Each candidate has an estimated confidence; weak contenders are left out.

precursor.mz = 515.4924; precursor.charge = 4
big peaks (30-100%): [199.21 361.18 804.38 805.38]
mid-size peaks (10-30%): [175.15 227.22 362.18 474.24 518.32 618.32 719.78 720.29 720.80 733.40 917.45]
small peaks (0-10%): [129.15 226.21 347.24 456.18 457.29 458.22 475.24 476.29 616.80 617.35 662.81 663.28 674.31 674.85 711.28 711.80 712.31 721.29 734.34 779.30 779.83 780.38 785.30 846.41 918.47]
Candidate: KPDDQQDDRPENFLGER
Est. probability: 99%
Alternatives: none
PTMs: none
Explained intensity: 33%
Cleavages seen: 9 of 16
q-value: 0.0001
Organism: Trichodesmium erythraeum
Precursor neutral mass: 2057.940 Da
Order taken from the database: K1-P2, D8-E11, G15-E16
Labelled peaks: 175.15 (y1); 361.18 (y3); 474.24 (y4); 616.80 (y10(2+)); 674.31 (y11(2+)); 917.45 (y15(2+)); 226.21 (b2); 456.18 (b4); 663.28 (b11(2+)); 720.29 (b12(2+)); 846.41 (y7-H2O); 711.28 (b12-NH3(2+) or b12-H2O(2+)); 362.18 (y3 iso1); 475.24 (y4 iso1)

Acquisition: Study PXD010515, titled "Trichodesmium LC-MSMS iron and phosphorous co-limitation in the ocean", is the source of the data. Source organism: Trichodesmium erythraeum IMS101. Experimental condition: strain: IMS101. Enzyme used for proteolysis: trypsin. Data were collected on Orbitrap Fusion. Fragment tolerance: 0.5 m/z.